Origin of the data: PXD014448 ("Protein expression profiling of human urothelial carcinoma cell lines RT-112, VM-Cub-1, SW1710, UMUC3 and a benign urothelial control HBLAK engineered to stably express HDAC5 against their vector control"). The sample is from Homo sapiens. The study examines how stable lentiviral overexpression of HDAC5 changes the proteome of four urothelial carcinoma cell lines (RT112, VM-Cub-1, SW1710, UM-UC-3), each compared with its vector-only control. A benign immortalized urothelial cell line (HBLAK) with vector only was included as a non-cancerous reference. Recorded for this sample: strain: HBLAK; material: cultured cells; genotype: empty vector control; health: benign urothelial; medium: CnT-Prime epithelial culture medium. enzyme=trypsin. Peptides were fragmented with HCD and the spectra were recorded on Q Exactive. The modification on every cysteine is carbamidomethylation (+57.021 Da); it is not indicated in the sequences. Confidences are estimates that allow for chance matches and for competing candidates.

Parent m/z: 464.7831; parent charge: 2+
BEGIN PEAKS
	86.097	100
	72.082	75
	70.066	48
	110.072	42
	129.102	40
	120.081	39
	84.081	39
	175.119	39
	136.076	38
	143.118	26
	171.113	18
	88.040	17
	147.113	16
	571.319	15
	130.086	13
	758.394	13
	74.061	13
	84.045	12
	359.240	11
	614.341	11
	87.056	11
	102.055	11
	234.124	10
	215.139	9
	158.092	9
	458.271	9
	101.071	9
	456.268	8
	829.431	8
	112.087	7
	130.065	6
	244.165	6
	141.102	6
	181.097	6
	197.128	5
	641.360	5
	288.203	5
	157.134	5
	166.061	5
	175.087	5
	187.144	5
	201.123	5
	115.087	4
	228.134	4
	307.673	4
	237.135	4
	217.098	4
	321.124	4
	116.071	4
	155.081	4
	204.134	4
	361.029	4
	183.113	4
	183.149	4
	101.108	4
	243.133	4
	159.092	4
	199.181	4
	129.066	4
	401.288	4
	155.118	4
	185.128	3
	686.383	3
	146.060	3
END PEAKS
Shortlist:
- RLEELLR (prob. 0.40)
Precursor neutral mass: 927.552 Da
Peak identities: 84.045 = Imm-E-H2O | 86.097 = Imm-L/I | 102.055 = Imm-E | 112.087 = Imm-R-NH3 | 158.092 = y1-NH3 | 175.119 = y1 | 288.203 = y2 | 401.288 = y3 | 456.268 = parent-NH3 2+ | 641.360 = b5
Likely also present: VAGSPGWVR (2+), giving 171.113 = b2 | 228.134 = b3 | 614.341 = y5 | 758.394 = y7 | 829.431 = y8